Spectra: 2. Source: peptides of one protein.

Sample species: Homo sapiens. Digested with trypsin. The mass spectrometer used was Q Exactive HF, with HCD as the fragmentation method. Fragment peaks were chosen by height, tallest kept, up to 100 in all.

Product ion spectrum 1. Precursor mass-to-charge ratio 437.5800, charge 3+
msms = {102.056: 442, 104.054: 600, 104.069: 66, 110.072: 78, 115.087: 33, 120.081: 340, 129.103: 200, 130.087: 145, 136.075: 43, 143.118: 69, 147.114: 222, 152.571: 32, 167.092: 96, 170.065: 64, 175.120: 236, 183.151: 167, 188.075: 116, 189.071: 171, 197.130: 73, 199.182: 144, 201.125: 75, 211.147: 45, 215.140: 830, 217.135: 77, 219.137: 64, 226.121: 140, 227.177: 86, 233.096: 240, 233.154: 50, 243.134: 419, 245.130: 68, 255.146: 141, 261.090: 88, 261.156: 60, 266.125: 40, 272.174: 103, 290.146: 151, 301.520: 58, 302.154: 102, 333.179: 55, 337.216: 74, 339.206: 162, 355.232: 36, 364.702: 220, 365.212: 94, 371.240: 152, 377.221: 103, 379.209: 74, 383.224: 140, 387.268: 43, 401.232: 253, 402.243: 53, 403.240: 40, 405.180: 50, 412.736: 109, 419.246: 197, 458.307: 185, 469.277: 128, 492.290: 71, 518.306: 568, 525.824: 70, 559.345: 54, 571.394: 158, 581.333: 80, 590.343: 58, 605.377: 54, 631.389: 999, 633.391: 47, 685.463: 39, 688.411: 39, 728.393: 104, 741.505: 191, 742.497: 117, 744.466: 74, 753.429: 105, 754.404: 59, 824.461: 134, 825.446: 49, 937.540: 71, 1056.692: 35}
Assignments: imm. E (102.056) | imm. M (104.054) | imm. H (110.072) | y1-H2O (129.103) | y1-NH3 (130.087) | y1 (147.114) | y3++ (167.092) | a2 (233.096) | b2 (261.090) | y3 (333.179) | y6++ (377.221) | int(LAH[Carbamidomethyl]) (379.209) | y7++ (412.736) | y8++ (469.277) | y9++ (525.824) | y5 (559.345) | y10-H2O++ (581.333) | y10++ (590.343) | y6 (753.429) | y7 (824.461) | y8 (937.540)
Peptide: MELLAH[Carbamidomethyl]LLGEK, 90%

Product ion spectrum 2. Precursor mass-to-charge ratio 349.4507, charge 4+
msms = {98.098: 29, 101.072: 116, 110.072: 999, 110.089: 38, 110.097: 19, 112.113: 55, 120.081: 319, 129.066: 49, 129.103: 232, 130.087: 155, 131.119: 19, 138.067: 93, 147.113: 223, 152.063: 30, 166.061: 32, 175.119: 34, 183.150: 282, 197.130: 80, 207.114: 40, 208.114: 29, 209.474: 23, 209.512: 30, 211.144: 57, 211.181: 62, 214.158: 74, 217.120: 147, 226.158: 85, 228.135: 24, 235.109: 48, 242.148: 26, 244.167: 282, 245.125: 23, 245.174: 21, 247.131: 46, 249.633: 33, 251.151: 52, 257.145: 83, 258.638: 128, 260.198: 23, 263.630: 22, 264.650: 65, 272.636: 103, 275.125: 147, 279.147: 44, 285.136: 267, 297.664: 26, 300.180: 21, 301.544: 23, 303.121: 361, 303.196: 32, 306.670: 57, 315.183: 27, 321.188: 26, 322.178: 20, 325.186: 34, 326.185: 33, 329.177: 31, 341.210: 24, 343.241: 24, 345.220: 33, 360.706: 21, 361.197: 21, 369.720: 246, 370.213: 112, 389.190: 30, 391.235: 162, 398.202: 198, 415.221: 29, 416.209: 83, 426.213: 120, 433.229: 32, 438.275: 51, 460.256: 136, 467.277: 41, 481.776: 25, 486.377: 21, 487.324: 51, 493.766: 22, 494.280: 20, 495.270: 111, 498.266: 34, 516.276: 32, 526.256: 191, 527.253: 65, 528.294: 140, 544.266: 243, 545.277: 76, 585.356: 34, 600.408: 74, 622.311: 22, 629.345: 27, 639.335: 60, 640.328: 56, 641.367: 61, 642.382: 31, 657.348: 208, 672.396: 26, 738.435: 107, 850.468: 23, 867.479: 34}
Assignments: imm. Q (101.072) | imm. H (110.072) | imm. F (120.081) | y1-H2O (129.103) | y1-NH3 (130.087) | a1 (138.067) | y1 (147.113) | b2++ (152.063) | b1 (166.061) | int(IP-CO) (183.150) | int(IP) (211.144) | int(LQ-CO) (214.158) | y2-H2O (226.158) | int(LQ) (242.148) | y2 (244.167) | int(HL) (251.151) | b4-H2O++ (263.630) | y4++ (264.650) | b4++ (272.636) | a2 (275.125) | int(HF) (285.136) | b2 (303.121) | y5++ (321.188) | b5++ (329.177) | y6++ (369.720) | y3 (391.235) | b3 (416.209) | y8-NH3++ (481.776) | b8-H2O++ (493.766) | int(PIHF) (495.270) | b4-H2O (526.256) | y4 (528.294) | b4 (544.266) | b5-H2O (639.335) | b5-NH3 (640.328) | y5 (641.367) | b5 (657.348) | y6 (738.435) | b7-NH3 (850.468) | b7 (867.479)
Peptide: [Formyl]-HHLQIPIHFPK, 85%

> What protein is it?
Glutathione S-transferase kappa 1 (GSTK1, Q9Y2Q3).

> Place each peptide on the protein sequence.
HHLQIPIHFPK (75-85), MELLAHLLGEK (203-213).

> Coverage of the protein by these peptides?
Out of 226 residues, 22; that is 10%.